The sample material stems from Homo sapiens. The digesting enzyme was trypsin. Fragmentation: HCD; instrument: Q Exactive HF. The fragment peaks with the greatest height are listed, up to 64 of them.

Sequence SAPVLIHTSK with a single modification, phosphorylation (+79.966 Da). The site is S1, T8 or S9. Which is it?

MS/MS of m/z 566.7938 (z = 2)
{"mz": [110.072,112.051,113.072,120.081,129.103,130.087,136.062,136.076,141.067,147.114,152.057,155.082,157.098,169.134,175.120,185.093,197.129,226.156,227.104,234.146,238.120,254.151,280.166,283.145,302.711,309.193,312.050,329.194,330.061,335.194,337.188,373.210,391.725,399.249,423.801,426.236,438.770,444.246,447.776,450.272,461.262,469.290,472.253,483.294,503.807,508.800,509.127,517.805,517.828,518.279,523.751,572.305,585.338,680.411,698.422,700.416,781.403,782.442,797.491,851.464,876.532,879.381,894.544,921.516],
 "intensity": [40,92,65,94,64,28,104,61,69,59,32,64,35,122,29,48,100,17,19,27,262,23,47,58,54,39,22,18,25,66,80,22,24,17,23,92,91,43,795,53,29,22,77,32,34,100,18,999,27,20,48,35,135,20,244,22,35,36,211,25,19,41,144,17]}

S1 bears the modification, and the peptide is S[Phospho]APVLIHTSK. Compatible with y8++ at 447.776, y6+ at 698.422 and y7+ at 797.491: S1. Not compatible: T8. The evidence from y8++ at 447.776, y6+ at 698.422 and y7+ at 797.491 fits S1 and not S9.

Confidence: high, 99%
Peak annotations: y1+ +K at 147.114 | y2+ +S at 234.146 | y3+ +T at 335.194 | y4+ +H at 472.253 | y5+ +I at 585.338 | y6+ +L at 698.422 | y7+ +V at 797.491 | y7++ at 399.249 | y8+ +P at 894.544 | y8++ at 447.776 | y9++ +A at 483.294 | y1-H2O+ at 129.103 | y1-NH3+ at 130.087 | y6-H2O+ at 680.411 | y8-H2O+ at 876.532 | y8-H2O++ at 438.770 | b2-H3PO4+ at 141.067 | b3-H3PO4+ at 238.120 | b4-H3PO4+ at 337.188 | b5-H3PO4+ at 450.272 | b7-H3PO4+ at 700.416 | p-H3PO4++ at 517.805 | int PV-CO at 169.134 | int PV at 197.129 | imm H at 110.072